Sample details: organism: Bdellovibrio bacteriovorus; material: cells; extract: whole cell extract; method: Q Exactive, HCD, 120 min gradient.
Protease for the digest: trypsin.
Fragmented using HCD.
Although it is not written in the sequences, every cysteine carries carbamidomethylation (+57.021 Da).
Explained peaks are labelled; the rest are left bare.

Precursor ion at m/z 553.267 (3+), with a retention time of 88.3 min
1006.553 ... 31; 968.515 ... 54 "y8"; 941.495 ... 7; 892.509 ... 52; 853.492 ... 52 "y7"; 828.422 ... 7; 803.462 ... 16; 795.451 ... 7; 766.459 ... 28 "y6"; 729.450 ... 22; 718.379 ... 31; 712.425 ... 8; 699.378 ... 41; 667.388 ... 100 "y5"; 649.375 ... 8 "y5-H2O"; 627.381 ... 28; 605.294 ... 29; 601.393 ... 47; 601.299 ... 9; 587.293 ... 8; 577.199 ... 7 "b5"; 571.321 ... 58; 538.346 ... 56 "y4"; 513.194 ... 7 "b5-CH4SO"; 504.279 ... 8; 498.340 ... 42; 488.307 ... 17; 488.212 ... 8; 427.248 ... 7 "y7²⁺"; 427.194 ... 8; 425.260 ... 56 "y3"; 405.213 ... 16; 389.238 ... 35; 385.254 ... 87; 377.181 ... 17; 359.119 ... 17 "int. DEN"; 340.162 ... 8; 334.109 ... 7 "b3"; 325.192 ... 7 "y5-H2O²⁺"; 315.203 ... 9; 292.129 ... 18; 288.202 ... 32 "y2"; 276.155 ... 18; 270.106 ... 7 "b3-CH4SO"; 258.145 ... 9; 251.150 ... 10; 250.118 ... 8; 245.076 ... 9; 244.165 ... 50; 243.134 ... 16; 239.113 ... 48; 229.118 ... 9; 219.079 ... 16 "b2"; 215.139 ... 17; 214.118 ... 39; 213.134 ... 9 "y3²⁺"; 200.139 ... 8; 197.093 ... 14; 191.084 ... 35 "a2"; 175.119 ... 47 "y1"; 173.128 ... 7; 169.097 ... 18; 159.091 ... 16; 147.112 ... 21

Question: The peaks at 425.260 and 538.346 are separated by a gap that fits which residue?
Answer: The step is 113.086; leucine or isoleucine (L/I) has residue mass 113.084 and matches it.

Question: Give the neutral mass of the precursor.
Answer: Neutral mass: 1656.779 Da; formula: (m/z − 1.00728) × 3.

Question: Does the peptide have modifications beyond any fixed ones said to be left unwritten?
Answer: Yes, list oxidation on M1.

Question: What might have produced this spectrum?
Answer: {"M(+15.99)ADENLDSVEIHLR": "99%"}

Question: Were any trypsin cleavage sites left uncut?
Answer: Missed cleavages: none.